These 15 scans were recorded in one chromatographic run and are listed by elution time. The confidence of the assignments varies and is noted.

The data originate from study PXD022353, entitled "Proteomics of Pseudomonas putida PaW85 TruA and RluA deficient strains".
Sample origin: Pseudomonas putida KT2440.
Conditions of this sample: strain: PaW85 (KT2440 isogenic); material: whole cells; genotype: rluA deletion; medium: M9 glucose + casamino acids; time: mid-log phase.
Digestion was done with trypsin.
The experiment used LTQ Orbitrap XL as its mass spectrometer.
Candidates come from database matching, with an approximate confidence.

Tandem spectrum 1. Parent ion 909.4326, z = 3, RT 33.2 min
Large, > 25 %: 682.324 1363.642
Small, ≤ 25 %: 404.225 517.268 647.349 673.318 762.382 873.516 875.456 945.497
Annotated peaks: none made
Rank 1: MGIHGNATC[+57.0215]VMNFDAATGYLIGPANK picked at isotope +3
Certainty: possible

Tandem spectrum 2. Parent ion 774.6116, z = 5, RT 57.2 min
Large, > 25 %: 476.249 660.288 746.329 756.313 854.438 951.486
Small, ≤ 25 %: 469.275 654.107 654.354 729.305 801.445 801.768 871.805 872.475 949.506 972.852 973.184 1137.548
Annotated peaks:
469.275 y4
476.249 y9^2
801.445 b22^3
854.438 y8
951.486 y9
972.852 b27^3
973.184 b27^3 13C
1137.548 y11
Rank 1: AKPQPPKPEKKPEPPKEAPPTEQTVDAPPSNSPPQK picked at isotope +2
Certainty: possible

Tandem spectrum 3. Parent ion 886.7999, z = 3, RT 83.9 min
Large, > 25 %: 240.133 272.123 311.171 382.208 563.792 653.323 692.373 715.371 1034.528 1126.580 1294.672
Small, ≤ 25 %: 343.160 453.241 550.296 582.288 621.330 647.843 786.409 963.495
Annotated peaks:
272.123 internal EAA
311.171 b6^2
563.792 y10^2
621.330 b6
692.373 b7
963.495 b10-18
1126.580 y10
Rank 1: TTIAHPATTSHGRLSPQEREAAGIR picked at isotope +1
Certainty: possible

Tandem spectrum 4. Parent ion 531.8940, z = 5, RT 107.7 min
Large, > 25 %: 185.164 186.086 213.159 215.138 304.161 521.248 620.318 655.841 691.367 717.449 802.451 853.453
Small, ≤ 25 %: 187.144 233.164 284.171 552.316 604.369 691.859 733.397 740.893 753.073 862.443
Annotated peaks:
185.164 internal VL-28
186.086 b2
213.159 internal VL
215.138 y5^3
284.171 y2
620.318 y10^2
655.841 y11^2
691.367 y12^2
740.893 y13^2
753.073 y20^3
853.453 y15^2
Rank 1: GQVLTVTHLPQVAAQGHHHLFVHK picked at isotope +1
Certainty: probable
Modified residues: none
Calculated monoisotopic mass: 2653.4354 Da
Explained intensity: 55%

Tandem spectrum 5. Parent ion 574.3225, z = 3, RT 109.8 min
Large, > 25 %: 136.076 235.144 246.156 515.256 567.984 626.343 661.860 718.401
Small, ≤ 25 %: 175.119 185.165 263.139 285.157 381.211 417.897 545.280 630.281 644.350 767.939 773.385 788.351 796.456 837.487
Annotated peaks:
175.119 y1
285.157 b3
381.211 b4-17
567.984 parent-18^3
626.343 y11^2
661.860 y12^2
718.401 y13^2
767.939 y14^2
796.456 y15^2
Rank 1: QGVLAPQERPDVAALR picked at isotope +1
Certainty: likely
Not ruled out: QGVIAPQERPDVAALR picked at isotope +1 [unlikely]
The sequence fits with Ile and with Leu.

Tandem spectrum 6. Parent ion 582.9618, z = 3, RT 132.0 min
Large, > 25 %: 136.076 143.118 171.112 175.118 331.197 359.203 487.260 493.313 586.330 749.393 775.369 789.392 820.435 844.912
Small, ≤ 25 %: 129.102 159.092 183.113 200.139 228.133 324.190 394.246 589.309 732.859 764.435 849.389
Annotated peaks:
136.076 Y immonium
143.118 a2
159.092 W immonium
171.112 b2
175.118 y1
200.139 a3
228.133 b3
359.203 y3
487.260 y4
586.330 y5
749.393 y6
820.435 y7
Rank 1: AVGPETWNAAYVQPSR picked at isotope +1
Certainty: confident
Modified residues: none
Calculated monoisotopic mass: 1744.8533 Da
Explained intensity: 66%

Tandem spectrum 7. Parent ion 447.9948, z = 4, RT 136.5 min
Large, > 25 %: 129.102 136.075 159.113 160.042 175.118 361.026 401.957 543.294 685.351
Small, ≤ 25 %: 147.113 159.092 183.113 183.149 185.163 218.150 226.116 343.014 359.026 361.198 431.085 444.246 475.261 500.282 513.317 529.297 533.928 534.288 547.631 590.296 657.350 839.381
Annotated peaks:
129.102 y1-18
147.113 y1
159.092 W immonium
218.150 y2
361.198 b3
444.246 b8^2
475.261 y4
534.288 b10-18^2
543.294 b10^2
547.631 y15^3
590.296 y5
657.350 b12^2
Rank 1: FGRAEGRLPTLDAWAK picked at isotope +1
Certainty: confident
Modified residues: none
Calculated monoisotopic mass: 1786.9479 Da
Explained intensity: 26%

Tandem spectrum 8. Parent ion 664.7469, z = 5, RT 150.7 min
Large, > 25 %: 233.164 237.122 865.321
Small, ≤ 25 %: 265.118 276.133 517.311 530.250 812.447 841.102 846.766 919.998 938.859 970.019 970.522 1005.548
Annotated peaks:
237.122 a2
265.118 b2
276.133 internal FQ
517.311 internal FQKL
812.447 y14^2
846.766 y24^3
970.019 y17^2
970.522 y17^2 13C
Rank 1: TYFQKLPADGSTATDVSHSTIRDHFVLLAK picked at isotope +1
Certainty: possible

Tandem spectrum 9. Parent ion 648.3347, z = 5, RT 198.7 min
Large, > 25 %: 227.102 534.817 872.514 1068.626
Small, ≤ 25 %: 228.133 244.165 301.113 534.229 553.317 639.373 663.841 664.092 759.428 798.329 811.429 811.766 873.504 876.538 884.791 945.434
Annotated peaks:
301.113 b3
553.317 y4
639.373 y11^2
811.429 y21^3
811.766 y21^3 13C
876.538 y7
884.791 y23^3
Rank 1: GENLAVGYFAQHQLDSLDDKASPLLHLQR picked at isotope +2
Certainty: possible

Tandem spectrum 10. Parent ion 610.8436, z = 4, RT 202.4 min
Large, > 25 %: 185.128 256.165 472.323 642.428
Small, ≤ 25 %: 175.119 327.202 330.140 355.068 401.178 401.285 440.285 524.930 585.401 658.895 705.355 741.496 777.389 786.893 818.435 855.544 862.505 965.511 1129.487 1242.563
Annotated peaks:
175.119 y1
185.128 b2
401.285 y3
472.323 y4
585.401 y5
642.428 y6
741.496 y7
855.544 y8
Rank 1: ALSAIIDLKGDNEDQNVGIALLR picked at isotope +2
Certainty: probable
Modified residues: none
Calculated monoisotopic mass: 2437.3177 Da
Explained intensity: 61%

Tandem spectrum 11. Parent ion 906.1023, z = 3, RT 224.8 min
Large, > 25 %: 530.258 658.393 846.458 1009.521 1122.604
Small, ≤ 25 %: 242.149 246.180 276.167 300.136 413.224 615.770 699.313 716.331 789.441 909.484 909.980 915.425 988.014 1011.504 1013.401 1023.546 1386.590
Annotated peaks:
246.180 y2
300.136 internal PMA
413.224 internal PMAI
530.258 b6
658.393 y6
789.441 y7
846.458 y8
1009.521 y9
1122.604 y10
Rank 1: QGGSTVW[+15.9949]AQDEASC[+57.0215]VIYGMPMAIVK picked at isotope +2
Certainty: probable
Modified residues: oxidation on W7 and carbamidomethylation on C14
Calculated monoisotopic mass: 2713.2550 Da
Explained intensity: 75%

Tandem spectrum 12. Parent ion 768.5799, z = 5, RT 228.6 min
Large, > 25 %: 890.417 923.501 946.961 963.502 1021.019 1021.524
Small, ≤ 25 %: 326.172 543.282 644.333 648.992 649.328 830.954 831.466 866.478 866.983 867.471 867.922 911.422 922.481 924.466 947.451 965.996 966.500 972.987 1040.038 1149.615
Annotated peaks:
326.172 internal PLD
543.282 b5
648.992 y17^3
649.328 y17^3 13C
867.922 y15^2
890.417 b16^2
924.466 y16^2
946.961 b17^2
972.987 y17^2
1021.019 y18-17^2
1021.524 y18-17^2 13C
Rank 1: GRSELPSYVEMSEKGEIPLDTFITHTMGLEDINK picked at isotope +2
Certainty: possible
Not ruled out: GRSELPSYVEM[+15.9949]AEKGEIPLDTFITHTMGLEDINK picked at isotope +2 [unlikely]
The fragments do not clearly separate these candidates.

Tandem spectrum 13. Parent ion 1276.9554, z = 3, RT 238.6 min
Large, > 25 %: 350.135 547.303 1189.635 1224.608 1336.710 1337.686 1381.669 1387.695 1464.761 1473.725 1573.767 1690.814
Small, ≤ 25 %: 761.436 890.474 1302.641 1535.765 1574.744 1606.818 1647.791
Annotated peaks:
350.135 b3
547.303 y5
761.436 y7
890.474 y8
1189.635 y11
1224.608 y24^2
1302.641 y25^2
1336.710 y12
1381.669 b13
1387.695 y27^2
1464.761 y13
1473.725 y29^2
1535.765 b15
1573.767 y31^2
1606.818 y15
1690.814 y33^2
Rank 1: AYDVSFSLGDGLRPGSIADAN[+0.9840]DAAQFGELETLGELTK
Certainty: likely

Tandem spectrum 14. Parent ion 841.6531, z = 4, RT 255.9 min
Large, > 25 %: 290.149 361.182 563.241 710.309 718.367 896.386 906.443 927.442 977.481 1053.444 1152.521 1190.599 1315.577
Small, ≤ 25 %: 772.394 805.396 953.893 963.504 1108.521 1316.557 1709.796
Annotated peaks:
290.149 b3
361.182 b4
563.241 y5
710.309 y6
1053.444 y9
1152.521 y10
1315.577 y11
Rank 1: AFAAGADIKEMAELQYPQIYVDDLFSDADR picked at isotope +1
Certainty: probable
Modified residues: none
Calculated monoisotopic mass: 3361.5813 Da
Explained intensity: 45%

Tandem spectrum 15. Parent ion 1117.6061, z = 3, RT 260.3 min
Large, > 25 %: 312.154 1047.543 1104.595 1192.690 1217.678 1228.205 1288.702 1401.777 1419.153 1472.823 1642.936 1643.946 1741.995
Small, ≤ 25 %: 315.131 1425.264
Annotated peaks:
312.154 b3-18
1104.595 y10
1192.690 y22^2
1217.678 y11
1228.205 y23^2
1288.702 y12
1401.777 y13
1472.823 y14
1642.936 y16
1643.946 y16 13C
1741.995 y17
Rank 1: DLTATTEYAPFWVIVAVALALGLGTMVGWKR picked at isotope +1
Certainty: probable
Modified residues: none
Calculated monoisotopic mass: 3348.7944 Da
Explained intensity: 85%